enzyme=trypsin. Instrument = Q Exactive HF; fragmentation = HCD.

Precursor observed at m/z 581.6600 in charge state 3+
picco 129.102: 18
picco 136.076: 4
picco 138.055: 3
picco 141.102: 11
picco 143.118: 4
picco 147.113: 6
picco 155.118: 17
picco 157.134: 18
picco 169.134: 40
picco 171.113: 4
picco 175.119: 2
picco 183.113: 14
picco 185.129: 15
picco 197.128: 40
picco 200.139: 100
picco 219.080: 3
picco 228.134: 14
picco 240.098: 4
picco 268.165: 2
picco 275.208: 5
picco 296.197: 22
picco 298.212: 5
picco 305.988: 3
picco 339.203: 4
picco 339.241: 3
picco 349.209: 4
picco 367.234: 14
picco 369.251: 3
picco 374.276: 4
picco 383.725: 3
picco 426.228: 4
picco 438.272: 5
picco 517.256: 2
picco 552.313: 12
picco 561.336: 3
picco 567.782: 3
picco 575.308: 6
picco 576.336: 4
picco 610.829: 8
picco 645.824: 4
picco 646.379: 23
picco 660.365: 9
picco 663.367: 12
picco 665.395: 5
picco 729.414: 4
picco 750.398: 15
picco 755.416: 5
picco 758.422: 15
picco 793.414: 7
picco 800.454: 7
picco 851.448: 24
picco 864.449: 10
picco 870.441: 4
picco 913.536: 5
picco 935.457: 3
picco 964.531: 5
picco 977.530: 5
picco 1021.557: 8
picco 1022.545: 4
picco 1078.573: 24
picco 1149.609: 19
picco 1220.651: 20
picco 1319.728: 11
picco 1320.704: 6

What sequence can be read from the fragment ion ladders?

The precursor has m/z 581.6600 and charge 3+, which gives a neutral mass of 1741.958 Da.

Start at 19.018 (water plus a proton) and follow the y series from the C-terminus:
y1 147.113: +128.095 = K
y2 275.208: +128.095 = K
y3 374.276: +99.068 = V
y5 576.336: +202.060 = maybe A + M, or D + S; order not shown
y6 663.367: +87.031 = S
y7 750.398: +87.031 = S
y8 851.448: +101.050 = T
y9 964.531: +113.083 = L/I
y10 1021.557: +57.026 = G
y11 1078.573: +57.016 = G
y12 1149.609: +71.036 = A
y13 1220.651: +71.042 = A
y14 1319.728: +99.077 = V
End of the y ladder to MH+: 423.24 = an unresolved gap

b ions: N-terminus first, starting mass one proton (1.007):
b2 228.134: +227.127 = maybe A + R, or L/I + N, or Q + V; order not shown
b? 665.395: +437.261 = an unresolved gap

Joining the ladders at b 228.134 and y 1319.728: 196.11 = maybe P + V; order not shown

Combined: [227.127][196.11]VAAGGLTSS[202.060]VKK. These steps give only the mass of each gap. Each L may be isoleucine.

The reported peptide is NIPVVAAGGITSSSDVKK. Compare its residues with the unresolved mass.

The gap of 227.127 is NI, calculated 227.127.
The gap of 196.11 is PV, calculated 196.121.
The gap of 202.060 is SD, calculated 202.059.
The peptide's calculated mass is 1741.957 Da.

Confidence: very high
Labelled peaks: y1-H2O = 129.102, internal VA-CO = 143.118, y1 = 147.113, internal PV-CO = 169.134, internal VA = 171.113, internal PV = 197.128, a2 = 200.139, b2 = 228.134, y2 = 275.208, internal PVV = 296.197, internal PVVA = 367.234, y3 = 374.276, y8^2 = 426.228, internal PVVAA = 438.272, y12^2 = 575.308, y5 = 576.336, y13^2 = 610.829, y14^2 = 660.365, y6 = 663.367, b7 = 665.395, y7 = 750.398, y16^2 = 758.422, y8 = 851.448, y9 = 964.531, y10 = 1021.557, y11 = 1078.573, y12 = 1149.609, y13 = 1220.651, y14 = 1319.728